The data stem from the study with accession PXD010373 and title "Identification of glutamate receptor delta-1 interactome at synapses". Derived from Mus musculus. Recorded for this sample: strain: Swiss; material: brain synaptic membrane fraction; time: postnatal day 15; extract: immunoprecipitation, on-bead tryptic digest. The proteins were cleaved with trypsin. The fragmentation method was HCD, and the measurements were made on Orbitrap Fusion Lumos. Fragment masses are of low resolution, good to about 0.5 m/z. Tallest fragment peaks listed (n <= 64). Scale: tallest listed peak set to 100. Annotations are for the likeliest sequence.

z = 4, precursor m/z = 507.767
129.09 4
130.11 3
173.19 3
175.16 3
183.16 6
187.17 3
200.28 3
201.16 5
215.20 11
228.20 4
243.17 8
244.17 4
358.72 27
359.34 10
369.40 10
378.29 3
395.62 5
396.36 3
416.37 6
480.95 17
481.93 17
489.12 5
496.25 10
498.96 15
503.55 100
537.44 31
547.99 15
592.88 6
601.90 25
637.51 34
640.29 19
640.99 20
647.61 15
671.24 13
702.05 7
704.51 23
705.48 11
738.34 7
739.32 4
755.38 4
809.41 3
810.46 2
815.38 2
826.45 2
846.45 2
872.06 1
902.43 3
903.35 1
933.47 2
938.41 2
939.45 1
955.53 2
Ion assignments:
175.16  y1+
187.17  b2+
200.28  y3++
358.72  b10+++
480.95  b9++
503.55  prec-H2O++++
537.44  b10++
592.88  b11-H2O++
601.90  b11++
702.05  b13++
809.41  y7-NH3+
810.46  y7-NH3+ 13C
826.45  y7+
938.41  y8-NH3+
939.45  y8-NH3+ 13C
955.53  y8+
Candidate: ADSTTNKNKLEVTVQSHR, secure, 99%
Modifications: none
Elemental formula: C83H142N28O31
Cleavages seen: 7 of 17
Taxon: Mus musculus
Observed mass: 2027.039 Da
Order not shown by the fragments: A1-D2, S3-K9, V12-T13, V14-Q15, S16-H17